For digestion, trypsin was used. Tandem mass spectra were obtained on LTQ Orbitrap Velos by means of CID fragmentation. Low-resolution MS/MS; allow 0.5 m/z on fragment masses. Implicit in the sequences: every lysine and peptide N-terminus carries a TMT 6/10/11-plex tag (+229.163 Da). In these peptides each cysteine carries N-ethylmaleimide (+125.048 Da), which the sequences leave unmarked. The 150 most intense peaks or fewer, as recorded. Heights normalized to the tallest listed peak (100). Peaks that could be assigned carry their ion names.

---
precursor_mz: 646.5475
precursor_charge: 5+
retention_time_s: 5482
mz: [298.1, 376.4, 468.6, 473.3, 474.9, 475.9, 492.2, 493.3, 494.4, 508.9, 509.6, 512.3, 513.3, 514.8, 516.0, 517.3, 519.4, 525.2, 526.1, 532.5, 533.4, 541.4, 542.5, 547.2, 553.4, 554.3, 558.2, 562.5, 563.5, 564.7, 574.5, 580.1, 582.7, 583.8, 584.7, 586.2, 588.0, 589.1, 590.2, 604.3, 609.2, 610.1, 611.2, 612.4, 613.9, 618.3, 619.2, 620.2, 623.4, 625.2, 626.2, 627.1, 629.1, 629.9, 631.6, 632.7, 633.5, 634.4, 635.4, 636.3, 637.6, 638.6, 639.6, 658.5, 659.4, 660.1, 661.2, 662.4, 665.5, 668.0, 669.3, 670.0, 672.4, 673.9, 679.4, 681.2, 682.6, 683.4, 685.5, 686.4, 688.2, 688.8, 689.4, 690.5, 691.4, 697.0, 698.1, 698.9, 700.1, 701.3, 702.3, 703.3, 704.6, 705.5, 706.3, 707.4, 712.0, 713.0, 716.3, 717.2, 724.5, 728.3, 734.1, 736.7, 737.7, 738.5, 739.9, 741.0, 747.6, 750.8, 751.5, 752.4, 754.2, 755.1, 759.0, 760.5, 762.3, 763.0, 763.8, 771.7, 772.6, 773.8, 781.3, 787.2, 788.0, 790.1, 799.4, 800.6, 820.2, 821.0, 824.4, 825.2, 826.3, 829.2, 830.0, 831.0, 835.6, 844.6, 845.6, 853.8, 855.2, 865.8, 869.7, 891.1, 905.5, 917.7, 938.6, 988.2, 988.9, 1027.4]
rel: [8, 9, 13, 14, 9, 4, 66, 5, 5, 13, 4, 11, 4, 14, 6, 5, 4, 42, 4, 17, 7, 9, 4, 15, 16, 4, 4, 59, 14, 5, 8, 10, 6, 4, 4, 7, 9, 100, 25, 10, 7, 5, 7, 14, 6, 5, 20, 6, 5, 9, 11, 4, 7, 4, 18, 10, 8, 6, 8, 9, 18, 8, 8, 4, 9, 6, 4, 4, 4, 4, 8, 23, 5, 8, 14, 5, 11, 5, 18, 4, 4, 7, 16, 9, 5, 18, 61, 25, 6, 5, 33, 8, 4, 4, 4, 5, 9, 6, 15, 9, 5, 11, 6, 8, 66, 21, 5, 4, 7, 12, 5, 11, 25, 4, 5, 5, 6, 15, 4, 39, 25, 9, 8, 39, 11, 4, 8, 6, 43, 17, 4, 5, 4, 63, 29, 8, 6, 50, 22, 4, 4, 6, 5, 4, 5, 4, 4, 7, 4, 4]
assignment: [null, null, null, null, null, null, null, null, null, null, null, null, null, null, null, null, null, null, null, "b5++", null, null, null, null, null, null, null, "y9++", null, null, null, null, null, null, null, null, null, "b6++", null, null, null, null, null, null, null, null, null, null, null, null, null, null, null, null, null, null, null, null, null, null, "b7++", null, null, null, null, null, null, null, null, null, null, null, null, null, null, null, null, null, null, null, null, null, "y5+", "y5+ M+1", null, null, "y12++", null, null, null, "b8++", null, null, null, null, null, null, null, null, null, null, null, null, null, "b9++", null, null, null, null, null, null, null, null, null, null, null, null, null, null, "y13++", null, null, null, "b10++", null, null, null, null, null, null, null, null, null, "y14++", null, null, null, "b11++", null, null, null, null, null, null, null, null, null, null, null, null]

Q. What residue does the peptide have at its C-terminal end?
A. Arginine [R].

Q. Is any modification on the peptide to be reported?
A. No modification to report.

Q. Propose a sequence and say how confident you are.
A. EMSEKLPEAVDFGTLPSLHFVHMR (98%)